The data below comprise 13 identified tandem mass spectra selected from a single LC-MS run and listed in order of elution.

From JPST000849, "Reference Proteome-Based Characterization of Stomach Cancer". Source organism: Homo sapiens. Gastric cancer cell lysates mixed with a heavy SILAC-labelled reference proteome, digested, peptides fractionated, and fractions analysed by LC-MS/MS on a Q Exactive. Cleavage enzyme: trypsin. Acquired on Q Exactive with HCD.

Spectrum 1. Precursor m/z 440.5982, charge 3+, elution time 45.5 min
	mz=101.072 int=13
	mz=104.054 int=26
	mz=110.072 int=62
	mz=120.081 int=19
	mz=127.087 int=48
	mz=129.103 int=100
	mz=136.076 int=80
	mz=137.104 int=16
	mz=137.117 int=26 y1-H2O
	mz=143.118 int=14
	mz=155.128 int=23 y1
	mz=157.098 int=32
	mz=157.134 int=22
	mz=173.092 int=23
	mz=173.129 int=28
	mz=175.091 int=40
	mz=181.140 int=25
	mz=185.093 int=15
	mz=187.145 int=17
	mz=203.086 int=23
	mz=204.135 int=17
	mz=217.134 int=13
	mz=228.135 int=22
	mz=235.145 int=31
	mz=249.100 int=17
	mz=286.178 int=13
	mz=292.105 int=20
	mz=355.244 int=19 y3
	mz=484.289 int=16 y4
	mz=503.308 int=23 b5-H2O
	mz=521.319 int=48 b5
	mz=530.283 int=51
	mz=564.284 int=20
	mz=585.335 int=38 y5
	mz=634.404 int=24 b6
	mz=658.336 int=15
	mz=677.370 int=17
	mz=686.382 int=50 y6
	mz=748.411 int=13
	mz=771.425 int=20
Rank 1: K(+8)PSISITTESLK(+8)
Probability correct: 99%
Chemical formula: C45[13C]12H102N10[15N]4O20; Intensity explained: 23%; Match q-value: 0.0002; Taxon: Homo sapiens

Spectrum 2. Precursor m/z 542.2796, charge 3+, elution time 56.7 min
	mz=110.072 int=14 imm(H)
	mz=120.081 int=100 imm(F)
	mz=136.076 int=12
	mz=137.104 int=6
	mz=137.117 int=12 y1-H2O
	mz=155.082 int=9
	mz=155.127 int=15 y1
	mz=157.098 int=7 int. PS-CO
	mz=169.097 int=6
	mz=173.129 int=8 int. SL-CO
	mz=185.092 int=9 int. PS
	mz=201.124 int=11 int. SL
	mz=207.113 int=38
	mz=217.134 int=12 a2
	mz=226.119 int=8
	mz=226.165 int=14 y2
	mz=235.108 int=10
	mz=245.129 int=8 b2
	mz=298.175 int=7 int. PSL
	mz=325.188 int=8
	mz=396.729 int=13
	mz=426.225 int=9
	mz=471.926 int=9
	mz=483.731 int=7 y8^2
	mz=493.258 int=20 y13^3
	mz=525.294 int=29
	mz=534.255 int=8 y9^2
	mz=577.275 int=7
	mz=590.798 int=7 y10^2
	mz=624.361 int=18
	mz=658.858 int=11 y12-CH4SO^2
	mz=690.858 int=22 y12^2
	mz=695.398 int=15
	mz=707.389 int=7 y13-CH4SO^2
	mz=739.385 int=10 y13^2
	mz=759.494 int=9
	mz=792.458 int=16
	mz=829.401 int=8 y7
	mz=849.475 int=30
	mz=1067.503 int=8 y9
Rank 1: FPSLLTHNENM(ox)VAK(+8)
Probability correct: 99%
Chemical formula: C65[13C]6H113N17[15N]2O22S; Intensity explained: 56%; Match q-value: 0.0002; Taxon: Homo sapiens

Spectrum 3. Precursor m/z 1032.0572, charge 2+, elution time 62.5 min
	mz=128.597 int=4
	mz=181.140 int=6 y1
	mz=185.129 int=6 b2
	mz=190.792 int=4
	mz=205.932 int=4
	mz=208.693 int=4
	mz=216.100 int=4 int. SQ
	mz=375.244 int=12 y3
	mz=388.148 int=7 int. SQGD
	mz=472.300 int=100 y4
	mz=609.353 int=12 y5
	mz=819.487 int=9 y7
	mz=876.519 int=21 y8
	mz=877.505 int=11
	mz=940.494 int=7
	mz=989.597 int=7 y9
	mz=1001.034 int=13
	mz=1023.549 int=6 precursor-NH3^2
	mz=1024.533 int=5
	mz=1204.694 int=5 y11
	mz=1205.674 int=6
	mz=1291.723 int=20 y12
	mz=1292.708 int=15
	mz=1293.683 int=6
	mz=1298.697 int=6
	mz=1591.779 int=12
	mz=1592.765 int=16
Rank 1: LASQGDSISSQLGPIHPPPR(+6)
Probability correct: 99%
Chemical formula: C83[13C]6H145N27O29; Intensity explained: 66%; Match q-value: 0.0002; Taxon: Homo sapiens

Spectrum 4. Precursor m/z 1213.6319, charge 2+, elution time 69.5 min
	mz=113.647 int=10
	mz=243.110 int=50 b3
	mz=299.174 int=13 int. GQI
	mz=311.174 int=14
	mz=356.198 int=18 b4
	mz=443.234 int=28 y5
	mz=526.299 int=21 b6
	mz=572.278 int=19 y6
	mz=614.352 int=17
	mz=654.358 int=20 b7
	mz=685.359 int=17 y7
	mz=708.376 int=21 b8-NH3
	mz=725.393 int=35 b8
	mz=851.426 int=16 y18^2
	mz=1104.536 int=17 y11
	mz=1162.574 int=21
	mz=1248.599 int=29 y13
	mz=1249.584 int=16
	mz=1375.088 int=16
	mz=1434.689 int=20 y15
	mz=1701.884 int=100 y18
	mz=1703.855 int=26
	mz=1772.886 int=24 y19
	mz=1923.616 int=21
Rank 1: GGQIGLQAPGLSVSGPQGHLESGSGK(+8)
Probability correct: 90%
Chemical formula: C96[13C]6H168N30[15N]2O36; Intensity explained: 76%; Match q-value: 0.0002; Taxon: Homo sapiens

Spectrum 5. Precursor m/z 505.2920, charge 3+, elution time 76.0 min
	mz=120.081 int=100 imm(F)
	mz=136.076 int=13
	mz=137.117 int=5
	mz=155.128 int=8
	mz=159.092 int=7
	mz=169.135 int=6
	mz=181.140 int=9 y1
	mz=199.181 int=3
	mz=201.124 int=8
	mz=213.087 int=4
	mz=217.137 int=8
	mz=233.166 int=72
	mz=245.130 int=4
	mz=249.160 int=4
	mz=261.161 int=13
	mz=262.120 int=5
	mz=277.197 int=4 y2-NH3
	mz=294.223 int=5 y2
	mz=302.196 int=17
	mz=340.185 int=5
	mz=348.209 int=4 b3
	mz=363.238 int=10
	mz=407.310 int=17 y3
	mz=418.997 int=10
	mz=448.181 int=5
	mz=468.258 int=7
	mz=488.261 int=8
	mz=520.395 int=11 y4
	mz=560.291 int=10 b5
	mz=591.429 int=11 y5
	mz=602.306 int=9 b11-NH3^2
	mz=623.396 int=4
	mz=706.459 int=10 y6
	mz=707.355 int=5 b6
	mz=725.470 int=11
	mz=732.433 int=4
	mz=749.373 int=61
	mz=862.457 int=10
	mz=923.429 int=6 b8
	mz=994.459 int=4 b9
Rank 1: GQR(+6)PDFTDAIILR(+6)
Probability correct: 99%
Chemical formula: C54[13C]12H108N20O20; Intensity explained: 40%; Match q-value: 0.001; Taxon: Homo sapiens

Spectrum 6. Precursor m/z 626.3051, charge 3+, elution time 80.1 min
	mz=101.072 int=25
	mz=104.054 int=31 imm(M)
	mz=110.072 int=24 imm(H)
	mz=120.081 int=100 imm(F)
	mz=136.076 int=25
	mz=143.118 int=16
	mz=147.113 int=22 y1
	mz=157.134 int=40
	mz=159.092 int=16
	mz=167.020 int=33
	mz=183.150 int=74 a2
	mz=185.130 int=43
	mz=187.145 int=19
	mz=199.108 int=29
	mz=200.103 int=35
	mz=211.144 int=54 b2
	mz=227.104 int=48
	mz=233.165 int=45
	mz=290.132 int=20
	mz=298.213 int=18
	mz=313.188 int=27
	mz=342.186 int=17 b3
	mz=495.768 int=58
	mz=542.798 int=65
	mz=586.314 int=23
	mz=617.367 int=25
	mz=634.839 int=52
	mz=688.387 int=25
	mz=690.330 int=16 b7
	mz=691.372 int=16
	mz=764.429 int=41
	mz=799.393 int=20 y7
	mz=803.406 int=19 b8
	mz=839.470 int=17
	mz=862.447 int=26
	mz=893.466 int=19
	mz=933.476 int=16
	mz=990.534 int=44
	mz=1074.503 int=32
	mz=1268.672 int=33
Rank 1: PIMFSGGIGSMEADHISK
Probability correct: 85%
Other possibilities: something else [15%]
Chemical formula: C81H129N21O26S2; Intensity explained: 29%; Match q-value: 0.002; Taxon: Homo sapiens

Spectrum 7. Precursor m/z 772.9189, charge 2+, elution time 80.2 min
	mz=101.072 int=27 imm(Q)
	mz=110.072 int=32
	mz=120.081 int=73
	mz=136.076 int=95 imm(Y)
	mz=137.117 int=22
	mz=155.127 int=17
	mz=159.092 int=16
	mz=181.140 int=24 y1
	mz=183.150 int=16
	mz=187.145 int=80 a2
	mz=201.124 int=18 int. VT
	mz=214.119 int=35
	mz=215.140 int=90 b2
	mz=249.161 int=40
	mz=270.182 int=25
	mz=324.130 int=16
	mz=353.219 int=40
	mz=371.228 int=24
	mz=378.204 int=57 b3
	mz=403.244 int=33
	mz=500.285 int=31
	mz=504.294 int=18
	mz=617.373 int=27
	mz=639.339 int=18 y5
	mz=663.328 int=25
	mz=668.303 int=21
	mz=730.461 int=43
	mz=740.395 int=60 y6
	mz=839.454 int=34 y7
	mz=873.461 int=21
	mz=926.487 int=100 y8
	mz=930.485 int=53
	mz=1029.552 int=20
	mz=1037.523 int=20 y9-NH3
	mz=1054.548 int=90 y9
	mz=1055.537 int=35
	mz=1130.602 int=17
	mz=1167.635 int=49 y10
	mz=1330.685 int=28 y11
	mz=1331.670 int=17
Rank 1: TLYLQSVTSIEER(+6)
Probability correct: 99%
Chemical formula: C61[13C]6H111N17O24; Intensity explained: 52%; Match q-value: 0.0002; Taxon: Homo sapiens

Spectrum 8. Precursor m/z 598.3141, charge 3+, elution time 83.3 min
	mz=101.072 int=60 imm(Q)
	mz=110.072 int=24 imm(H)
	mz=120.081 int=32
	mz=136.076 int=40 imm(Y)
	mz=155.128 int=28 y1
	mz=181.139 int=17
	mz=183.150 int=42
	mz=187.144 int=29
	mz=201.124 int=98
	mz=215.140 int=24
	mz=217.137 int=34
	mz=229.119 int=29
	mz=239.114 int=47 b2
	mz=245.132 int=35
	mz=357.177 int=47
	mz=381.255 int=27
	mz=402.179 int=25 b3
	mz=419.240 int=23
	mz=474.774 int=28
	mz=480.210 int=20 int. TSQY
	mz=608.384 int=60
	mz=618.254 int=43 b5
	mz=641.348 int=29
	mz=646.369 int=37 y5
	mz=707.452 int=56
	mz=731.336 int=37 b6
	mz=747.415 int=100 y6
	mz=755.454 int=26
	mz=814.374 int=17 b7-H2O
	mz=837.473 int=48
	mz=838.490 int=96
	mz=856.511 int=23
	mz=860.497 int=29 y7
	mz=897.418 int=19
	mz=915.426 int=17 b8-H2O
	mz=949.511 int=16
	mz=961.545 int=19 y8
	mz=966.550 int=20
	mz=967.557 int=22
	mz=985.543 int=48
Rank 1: THYSELTTLTSQYIK(+8)
Probability correct: 99%
Chemical formula: C74[13C]6H125N17[15N]2O27; Intensity explained: 37%; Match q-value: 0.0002; Taxon: Homo sapiens

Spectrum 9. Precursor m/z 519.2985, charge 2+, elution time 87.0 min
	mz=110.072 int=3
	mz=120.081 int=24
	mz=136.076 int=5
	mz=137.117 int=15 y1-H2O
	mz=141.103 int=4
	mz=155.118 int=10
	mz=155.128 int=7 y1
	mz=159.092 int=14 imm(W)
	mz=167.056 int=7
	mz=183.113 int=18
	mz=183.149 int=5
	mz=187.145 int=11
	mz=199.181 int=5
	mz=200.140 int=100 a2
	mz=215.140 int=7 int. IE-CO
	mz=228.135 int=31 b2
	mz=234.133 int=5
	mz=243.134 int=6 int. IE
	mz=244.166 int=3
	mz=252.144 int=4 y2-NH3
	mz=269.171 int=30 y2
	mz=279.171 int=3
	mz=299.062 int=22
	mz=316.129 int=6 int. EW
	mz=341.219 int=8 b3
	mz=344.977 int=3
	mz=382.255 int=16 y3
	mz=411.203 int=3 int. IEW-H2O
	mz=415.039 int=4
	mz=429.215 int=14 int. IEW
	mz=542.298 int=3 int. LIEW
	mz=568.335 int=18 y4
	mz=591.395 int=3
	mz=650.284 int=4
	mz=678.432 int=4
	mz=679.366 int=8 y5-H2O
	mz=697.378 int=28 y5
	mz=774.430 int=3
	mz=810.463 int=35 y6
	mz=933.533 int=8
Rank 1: NLIEWLNK(+8)
Probability correct: 99%
Chemical formula: C42[13C]6H76N10[15N]2O13; Intensity explained: 70%; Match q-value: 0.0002; Taxon: Homo sapiens

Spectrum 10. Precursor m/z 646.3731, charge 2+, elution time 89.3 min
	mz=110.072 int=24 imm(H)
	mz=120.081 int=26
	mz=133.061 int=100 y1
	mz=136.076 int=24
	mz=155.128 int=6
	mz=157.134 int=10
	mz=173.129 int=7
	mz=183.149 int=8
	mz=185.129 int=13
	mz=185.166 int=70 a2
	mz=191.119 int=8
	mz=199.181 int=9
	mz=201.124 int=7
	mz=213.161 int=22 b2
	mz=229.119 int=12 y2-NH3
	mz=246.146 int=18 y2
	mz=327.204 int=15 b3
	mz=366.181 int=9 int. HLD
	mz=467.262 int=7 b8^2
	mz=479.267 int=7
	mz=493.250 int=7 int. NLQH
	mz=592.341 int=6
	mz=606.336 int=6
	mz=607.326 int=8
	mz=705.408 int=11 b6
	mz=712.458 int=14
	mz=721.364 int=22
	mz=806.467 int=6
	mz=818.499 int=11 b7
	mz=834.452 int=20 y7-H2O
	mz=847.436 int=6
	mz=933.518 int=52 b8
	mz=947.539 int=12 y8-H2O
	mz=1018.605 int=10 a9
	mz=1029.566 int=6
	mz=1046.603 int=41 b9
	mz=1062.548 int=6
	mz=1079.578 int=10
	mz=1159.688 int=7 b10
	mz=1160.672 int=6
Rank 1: LVNLQHLDLLN
Probability correct: 99%
Chemical formula: C58H98N16O17; Intensity explained: 67%; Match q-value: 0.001; Taxon: Homo sapiens

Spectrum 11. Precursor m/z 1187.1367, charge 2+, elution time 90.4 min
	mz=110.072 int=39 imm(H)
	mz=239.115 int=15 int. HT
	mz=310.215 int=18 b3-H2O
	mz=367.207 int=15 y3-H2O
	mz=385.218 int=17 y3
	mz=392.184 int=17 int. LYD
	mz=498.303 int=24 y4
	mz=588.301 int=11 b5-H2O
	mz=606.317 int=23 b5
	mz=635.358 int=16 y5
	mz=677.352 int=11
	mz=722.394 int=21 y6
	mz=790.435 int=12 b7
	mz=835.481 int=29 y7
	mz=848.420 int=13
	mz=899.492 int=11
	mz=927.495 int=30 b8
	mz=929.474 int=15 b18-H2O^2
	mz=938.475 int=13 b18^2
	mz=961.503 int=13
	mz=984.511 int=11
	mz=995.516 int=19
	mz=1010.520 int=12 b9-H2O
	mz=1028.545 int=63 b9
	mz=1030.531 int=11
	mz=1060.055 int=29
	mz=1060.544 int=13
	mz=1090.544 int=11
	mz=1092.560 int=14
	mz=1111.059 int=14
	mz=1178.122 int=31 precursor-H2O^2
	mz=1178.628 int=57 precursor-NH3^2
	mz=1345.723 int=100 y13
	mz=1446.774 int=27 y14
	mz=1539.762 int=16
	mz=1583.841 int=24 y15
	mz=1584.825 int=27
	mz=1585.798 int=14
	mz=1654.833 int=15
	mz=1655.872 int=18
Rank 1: LTLYDIAHTPGVAADLSHIETK(+8)
Probability correct: 98%
Chemical formula: C100[13C]6H169N25[15N]2O34; Intensity explained: 71%; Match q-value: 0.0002; Taxon: Homo sapiens

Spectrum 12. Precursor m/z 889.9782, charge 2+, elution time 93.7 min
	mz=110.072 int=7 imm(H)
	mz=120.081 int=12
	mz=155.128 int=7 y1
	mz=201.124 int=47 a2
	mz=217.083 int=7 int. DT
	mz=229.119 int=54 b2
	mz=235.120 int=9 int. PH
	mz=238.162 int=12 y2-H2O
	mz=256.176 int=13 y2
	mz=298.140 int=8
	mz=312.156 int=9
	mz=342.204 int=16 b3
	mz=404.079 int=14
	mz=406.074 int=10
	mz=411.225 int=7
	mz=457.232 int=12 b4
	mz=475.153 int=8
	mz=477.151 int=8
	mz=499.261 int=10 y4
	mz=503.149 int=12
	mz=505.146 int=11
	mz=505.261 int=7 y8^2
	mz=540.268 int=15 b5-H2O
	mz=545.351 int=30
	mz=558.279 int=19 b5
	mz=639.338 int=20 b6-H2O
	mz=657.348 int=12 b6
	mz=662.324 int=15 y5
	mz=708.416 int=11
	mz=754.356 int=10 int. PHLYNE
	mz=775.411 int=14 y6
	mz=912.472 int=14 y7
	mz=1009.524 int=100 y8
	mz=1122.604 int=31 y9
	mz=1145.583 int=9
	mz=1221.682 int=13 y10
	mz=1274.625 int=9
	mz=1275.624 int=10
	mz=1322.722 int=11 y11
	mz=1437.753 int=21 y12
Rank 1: DLLDTVLPHLYNETK(+8)
Probability correct: 99%
Chemical formula: C74[13C]6H127N17[15N]2O26; Intensity explained: 75%; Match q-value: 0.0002; Taxon: Homo sapiens

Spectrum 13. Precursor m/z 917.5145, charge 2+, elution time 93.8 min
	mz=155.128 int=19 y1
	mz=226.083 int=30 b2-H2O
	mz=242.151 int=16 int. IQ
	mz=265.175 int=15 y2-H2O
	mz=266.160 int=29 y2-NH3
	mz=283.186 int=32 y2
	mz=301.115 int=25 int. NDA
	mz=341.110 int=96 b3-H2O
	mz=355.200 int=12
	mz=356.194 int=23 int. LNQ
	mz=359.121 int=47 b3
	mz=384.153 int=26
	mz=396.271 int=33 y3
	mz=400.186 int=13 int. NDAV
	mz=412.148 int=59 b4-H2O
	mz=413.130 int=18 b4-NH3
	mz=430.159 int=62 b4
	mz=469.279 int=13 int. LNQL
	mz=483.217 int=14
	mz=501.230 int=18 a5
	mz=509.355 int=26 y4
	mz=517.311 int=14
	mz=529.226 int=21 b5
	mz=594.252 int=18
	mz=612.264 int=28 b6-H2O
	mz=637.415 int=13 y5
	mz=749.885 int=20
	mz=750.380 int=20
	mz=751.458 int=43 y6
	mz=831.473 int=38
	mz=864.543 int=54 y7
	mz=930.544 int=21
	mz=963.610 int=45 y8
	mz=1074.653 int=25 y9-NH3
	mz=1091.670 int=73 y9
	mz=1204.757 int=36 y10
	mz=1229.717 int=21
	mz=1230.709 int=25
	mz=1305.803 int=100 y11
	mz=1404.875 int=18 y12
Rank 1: ENDAVTIQVLNQLIQK(+8)
Probability correct: 99%
Chemical formula: C73[13C]6H136N20[15N]2O27; Intensity explained: 82%; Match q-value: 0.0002; Taxon: Homo sapiens